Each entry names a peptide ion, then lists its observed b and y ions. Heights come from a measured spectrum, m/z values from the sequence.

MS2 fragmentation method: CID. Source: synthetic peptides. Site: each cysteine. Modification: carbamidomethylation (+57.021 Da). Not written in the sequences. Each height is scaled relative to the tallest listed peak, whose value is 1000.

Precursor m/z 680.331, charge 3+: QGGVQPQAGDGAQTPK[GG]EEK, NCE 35
```
276.155;40 <y2>
324.172;20 <y4²⁺>
342.177;50 <b4>
372.698;90 <y5²⁺>
405.198;20 <y3>
423.222;70 <y6²⁺>
470.236;110 <b5>
487.251;30 <y7²⁺>
522.770;20 <y8²⁺>
551.280;80 <y9²⁺>
608.794;30 <y10²⁺>
637.305;110 <y11²⁺>
647.336;20 <y4>
672.823;10 <y12²⁺>
695.347;10 <b7>
744.389;230 <y5>
766.384;20 <b8>
785.379;1000 <y14²⁺>
845.436;160 <y6>
849.408;80 <y15²⁺>
882.419;10 <b17²⁺>
898.942;30 <y16²⁺>
927.453;30 <y17²⁺>
938.433;40 <b10>
946.940;20 <b18²⁺>
955.964;40 <y18²⁺>
973.495;70 <y7>
995.454;10 <b11>
1044.532;10 <y8>
1066.491;20 <b12>
1101.553;20 <y9>
1273.602;20 <y11>
1295.597;10 <b14>
```

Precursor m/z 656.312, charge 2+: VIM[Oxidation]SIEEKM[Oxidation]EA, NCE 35
```
213.160;30 <b2>
219.098;20 <y2>
360.195;110 <b3>
366.133;50 <y3>
447.227;60 <b4>
473.749;10 <b8²⁺>
476.718;20 <y8²⁺>
494.228;130 <y4>
547.267;80 <b9²⁺>
550.236;210 <y9²⁺>
560.311;110 <b5>
606.778;50 <y10²⁺>
611.788;1000 <b10²⁺>
623.271;150 <y5>
689.354;80 <b6>
752.313;470 <y6>
818.396;100 <b7>
865.397;60 <y7>
946.491;120 <b8>
952.429;190 <y8>
1093.527;120 <b9>
1099.465;130 <y9>
```

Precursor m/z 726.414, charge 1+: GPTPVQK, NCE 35
```
275.171;70 <y2>
374.240;20 <y3>
452.250;60 <b5>
471.293;1000 <y4>
572.340;70 <y5>
580.309;140 <b6>
669.393;10 <y6>
```

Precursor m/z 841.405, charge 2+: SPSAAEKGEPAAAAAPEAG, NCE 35
```
373.172;450 <y4>
444.209;190 <y5>
515.246;60 <y6>
543.241;30 <b6>
584.286;20 <b13²⁺>
586.283;70 <y7>
619.804;80 <b14²⁺>
655.323;150 <b15²⁺>
657.320;50 <y8>
671.336;40 <b7>
703.849;30 <b16²⁺>
728.357;30 <y9>
768.370;210 <b17²⁺>
803.889;450 <b18²⁺>
825.410;290 <y10>
857.400;390 <b9>
954.453;30 <y11>
1011.474;40 <y12>
1025.490;70 <b11>
1096.527;200 <b12>
1139.569;20 <y13>
1167.564;180 <b13>
1238.601;400 <b14>
1268.612;20 <y14>
1309.638;1000 <b15>
1339.649;10 <y15>
```

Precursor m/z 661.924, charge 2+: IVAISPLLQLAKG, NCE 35
```
204.134;40 <y2>
213.160;130 <b2>
275.171;30 <y3>
284.197;220 <b3>
388.255;70 <y4>
397.281;160 <b4>
420.271;10 <y8²⁺>
463.787;30 <y9²⁺>
484.313;150 <b5>
516.314;90 <y5>
520.329;30 <y10²⁺>
555.848;160 <y11²⁺>
581.366;60 <b6>
605.382;110 <y12²⁺>
624.408;140 <b12²⁺>
629.398;80 <y6>
694.450;40 <b7>
742.482;20 <y7>
807.534;70 <b8>
839.535;660 <y8>
926.567;1000 <y9>
935.592;100 <b9>
1039.651;200 <y10>
1048.677;110 <b10>
1110.688;600 <y11>
1119.714;290 <b11>
```

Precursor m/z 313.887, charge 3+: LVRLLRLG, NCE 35
```
185.134;110 <b3²⁺>
213.160;30 <b2>
345.224;40 <y3>
364.250;620 <y6²⁺>
376.269;20 <b6²⁺>
413.785;1000 <y7²⁺>
458.309;20 <y4>
```

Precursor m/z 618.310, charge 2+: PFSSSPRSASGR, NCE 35
```
175.119;20 <y1>
232.140;20 <y2>
245.128;240 <b2>
319.172;50 <y3>
332.160;190 <b3>
365.701;170 <y7²⁺>
390.210;90 <y4>
409.217;120 <y8²⁺>
419.193;30 <b4>
423.709;20 <b8²⁺>
452.733;80 <y9²⁺>
459.227;70 <b9²⁺>
477.242;340 <y5>
496.249;230 <y10²⁺>
502.743;50 <b10²⁺>
506.225;70 <b5>
531.254;40 <b11²⁺>
569.784;220 <y11²⁺>
603.277;1000 <b6>
730.395;110 <y7>
759.378;170 <b7>
817.427;50 <y8>
846.410;40 <b8>
904.460;30 <y9>
917.448;40 <b9>
991.492;70 <y10>
1004.480;60 <b10>
1061.501;300 <b11>
```

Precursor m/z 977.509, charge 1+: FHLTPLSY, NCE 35
```
285.135;210 <b2>
398.219;340 <b3>
479.250;550 <y4>
499.266;1000 <b4>
580.298;380 <y5>
596.319;40 <b5>
693.382;100 <y6>
709.403;290 <b6>
796.435;750 <b7>
830.441;70 <y7>
```